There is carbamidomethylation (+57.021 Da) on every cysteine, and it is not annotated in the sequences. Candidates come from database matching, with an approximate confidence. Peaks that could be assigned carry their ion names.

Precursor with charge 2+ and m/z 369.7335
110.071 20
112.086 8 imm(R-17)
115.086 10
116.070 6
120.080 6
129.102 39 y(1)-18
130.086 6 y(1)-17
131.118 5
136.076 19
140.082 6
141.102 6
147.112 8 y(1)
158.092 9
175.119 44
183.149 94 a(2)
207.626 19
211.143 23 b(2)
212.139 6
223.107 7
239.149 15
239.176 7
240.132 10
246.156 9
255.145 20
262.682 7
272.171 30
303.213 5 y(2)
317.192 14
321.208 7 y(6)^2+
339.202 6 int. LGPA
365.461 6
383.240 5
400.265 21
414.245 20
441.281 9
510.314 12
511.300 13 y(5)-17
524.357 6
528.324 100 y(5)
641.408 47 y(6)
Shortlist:
1) PLGPARK	tentative

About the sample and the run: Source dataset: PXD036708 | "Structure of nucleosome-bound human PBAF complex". Sample origin: Homo sapiens. Recorded for this sample: strain: Expi293F; material: purified recombinant PBAF complex bound to acetylated nucleosome; treatment: DSS cross-linking with ADP-BeF3. The protein sample was treated with trypsin for digestion. MS/MS on Q Exactive, fragmentation by HCD.